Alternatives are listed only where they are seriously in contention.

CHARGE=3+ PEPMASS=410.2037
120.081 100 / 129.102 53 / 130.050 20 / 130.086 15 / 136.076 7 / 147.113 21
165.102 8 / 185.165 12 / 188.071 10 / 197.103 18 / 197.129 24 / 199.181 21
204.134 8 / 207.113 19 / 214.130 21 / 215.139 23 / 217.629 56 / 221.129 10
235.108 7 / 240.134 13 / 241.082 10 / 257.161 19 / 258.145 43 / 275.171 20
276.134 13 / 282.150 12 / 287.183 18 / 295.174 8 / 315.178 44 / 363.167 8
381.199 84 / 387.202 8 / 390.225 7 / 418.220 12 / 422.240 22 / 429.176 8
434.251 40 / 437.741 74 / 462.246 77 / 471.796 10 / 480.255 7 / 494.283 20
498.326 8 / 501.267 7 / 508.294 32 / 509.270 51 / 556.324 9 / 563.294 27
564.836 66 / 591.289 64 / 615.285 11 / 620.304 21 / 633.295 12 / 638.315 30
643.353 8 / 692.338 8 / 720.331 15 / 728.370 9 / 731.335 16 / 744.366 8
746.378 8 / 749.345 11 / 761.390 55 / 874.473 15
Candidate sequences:
* GRTFEESFQK: 99%
Mods: none
Calculated monoisotopic mass: 1227.5884 Da
Precursor error: +0.7 ppm
Intensity explained: 49%
Cleavages seen: 8 of 9
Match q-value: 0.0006
Protein: Carbamoyl-phosphate synthase [ammonia], mitochondrial (CPS1, P31327)
Position in protein: 802-811
Species: Homo sapiens
Peak assignments: immonium F 120.08; y1-18 129.10; y1-17 130.09; y1 147.11; b2-17 197.10; b2 214.13; y2-18 257.16; y2-17 258.15; y2 275.17; a3 287.18; b3 315.18; internal SFQ 363.17; y3 422.24; a4 434.25; b4 462.25; y4 509.27; a5 563.29; b5 591.29; y5-18 620.30; y5 638.32; a6 692.34; b6 720.33; y6-18 749.35

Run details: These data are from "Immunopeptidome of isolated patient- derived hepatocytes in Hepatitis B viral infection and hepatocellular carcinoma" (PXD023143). The origin of the sample is Homo sapiens. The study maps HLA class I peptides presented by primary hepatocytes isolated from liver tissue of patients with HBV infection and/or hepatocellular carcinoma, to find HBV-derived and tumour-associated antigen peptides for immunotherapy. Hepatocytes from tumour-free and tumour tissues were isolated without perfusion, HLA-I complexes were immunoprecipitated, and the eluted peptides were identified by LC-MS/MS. Sample conditions: extract: HLA-I bound peptides (immunoprecipitation). Was there a digestion step? No, the peptides were measured without protease treatment. MS instrument: Orbitrap Fusion Lumos | fragmentation: HCD.